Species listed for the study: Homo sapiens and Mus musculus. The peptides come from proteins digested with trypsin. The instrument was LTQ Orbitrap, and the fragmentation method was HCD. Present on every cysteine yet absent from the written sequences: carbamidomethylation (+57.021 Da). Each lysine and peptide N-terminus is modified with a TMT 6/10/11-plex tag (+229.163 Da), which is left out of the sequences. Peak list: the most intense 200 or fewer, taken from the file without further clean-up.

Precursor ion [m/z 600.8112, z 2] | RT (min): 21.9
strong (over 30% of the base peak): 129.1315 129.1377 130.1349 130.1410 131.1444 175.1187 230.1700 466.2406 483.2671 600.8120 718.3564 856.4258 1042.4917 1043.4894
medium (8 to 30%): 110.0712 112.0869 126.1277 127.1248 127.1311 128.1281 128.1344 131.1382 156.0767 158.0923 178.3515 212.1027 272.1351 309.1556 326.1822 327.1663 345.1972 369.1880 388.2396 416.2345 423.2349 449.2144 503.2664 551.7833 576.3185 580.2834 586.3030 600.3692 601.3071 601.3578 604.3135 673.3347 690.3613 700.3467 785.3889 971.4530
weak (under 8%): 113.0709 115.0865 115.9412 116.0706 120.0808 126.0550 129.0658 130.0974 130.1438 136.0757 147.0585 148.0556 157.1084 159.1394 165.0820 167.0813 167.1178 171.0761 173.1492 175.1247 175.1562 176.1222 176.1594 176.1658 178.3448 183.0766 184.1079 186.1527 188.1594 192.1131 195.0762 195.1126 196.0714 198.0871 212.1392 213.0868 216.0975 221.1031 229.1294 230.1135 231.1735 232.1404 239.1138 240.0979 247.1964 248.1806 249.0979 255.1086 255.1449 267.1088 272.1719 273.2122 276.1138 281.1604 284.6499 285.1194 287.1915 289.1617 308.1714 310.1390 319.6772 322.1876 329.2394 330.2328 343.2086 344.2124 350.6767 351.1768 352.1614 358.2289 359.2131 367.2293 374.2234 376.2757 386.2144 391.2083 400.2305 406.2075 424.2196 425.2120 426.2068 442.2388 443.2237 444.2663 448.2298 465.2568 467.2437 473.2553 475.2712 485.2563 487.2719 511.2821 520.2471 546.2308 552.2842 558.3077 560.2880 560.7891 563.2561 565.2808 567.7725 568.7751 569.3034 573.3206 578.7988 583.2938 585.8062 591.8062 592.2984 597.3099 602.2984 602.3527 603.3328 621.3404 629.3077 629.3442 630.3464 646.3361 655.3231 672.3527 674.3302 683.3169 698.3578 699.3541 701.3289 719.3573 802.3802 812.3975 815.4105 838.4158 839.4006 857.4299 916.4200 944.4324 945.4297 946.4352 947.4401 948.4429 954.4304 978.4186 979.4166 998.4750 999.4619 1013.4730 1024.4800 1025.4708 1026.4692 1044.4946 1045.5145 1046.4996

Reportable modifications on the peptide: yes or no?
No modification to report.

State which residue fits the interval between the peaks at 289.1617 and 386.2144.
For a gap of 97.0527, the match is proline (P), with residue mass 97.0528.

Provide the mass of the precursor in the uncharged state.
A neutral mass of 1199.608 Da follows from (m/z − 1.00728) × 2.

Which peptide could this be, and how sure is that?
{"DASTNPPNR": 0.99}

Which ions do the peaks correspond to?
600.8120 prec++
129.1315 reporter
130.1349 reporter
130.1410 reporter
718.3564 b5
129.1377 reporter
466.2406 y4-NH3
856.4258 y8
131.1444 reporter
175.1187 y1
483.2671 y4
230.1700 tag ion
345.1972 b1
604.3135 b4
126.1277 reporter
503.2664 b3
690.3613 a5
127.1311 reporter
369.1880 y3-NH3
128.1281 reporter
128.1344 reporter
131.1382 reporter
416.2345 b2
586.3030 b4-H2O
127.1248 reporter
309.1556 internal NPP
700.3467 b5-H2O
158.0923 y1-NH3
212.1027 internal NP
388.2396 a2
272.1351 y2-NH3
576.3185 a4
580.2834 y5-NH3
785.3889 y7
112.0869 R-NH3 immonium
597.3099 y5
592.2984 prec-NH3++
386.2144 y3
591.8062 prec-H2O++
475.2712 a3
698.3578 y6
485.2563 b3-H2O
815.4105 b6
857.4299 y8 isotope
216.0975 internal TN
701.3289 b5-NH3
838.4158 y8-H2O
465.2568 y4-H2O
231.1735 tag ion isotope
157.1084 y1-H2O
719.3573 b5 isotope
184.1079 internal NP-CO
195.1126 internal PP
839.4006 y8-NH3
176.1222 y1 isotope
198.0871 internal TN-H2O
167.1178 internal PP-CO
289.1617 y2
467.2437 y4-NH3 isotope
130.1438 reporter

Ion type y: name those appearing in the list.
y1, y2, y3, y4, y5, y6, y7 and y8.

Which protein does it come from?
Pericentriolar material 1 protein (PCM1, Q15154, Homo sapiens), residues 155 to 163.

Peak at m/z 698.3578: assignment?
m/z 698.3578 is assigned as y6, that is, the last 6 residues (TNPPNR), charge 1+.